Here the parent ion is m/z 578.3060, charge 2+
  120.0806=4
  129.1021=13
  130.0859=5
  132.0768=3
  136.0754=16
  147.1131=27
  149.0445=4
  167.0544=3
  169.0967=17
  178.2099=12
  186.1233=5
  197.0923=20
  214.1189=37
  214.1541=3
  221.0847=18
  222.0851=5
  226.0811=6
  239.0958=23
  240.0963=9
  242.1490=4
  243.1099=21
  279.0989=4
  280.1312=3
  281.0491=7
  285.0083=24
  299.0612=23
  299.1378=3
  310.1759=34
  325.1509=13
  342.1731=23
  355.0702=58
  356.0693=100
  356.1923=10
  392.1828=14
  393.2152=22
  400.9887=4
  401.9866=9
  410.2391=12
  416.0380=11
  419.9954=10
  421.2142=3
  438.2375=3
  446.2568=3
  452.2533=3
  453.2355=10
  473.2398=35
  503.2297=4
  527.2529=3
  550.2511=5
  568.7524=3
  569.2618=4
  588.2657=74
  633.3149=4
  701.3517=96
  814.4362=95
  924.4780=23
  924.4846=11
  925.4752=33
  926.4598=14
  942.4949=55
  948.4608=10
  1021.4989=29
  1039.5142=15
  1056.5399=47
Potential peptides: {"VNQLIDYYK": 0.60, "VNQLLDYYK": 0.40}
The I/L forms fit the peaks equally well.
Observed mass: 1154.597 Da
Marked peaks (top candidate):
- y5, 701.35
- y6, 814.44
- y4, 588.27
- y7, 942.49
- y8, 1056.54
- b2, 214.12
- y3, 473.24
- y2, 310.18
- y7-17, 925.48
- y1, 147.11
- internal-NQ, 243.11
- b2-17, 197.09
- Imm-Y, 136.08
- y8-17, 1039.51
- internal-IDY, 392.18
- b3-17, 325.15
- y1-18, 129.10
- y7-18, 924.48
- internal-NQL, 356.19
- a2, 186.12
- y1-17, 130.09
- internal-QL, 242.15
- internal-DY, 279.10
- internal-QL-28, 214.15
- b4-17, 438.24

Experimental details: The study covers Spodoptera frugiperda and Trichoplusia ni. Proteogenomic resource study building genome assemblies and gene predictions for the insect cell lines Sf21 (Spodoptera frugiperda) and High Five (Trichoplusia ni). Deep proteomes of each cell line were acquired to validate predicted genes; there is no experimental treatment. The sample: strain: High Five; material: cells; extract: tryptic peptides, high pH reversed-phase prefractionated; method: MaxQuant Andromeda peak list, HCD FTMS. Proteins were subjected to digestion with trypsin. Fragment m/z values are singly charged equivalents where a charge could be assigned, and as recorded otherwise.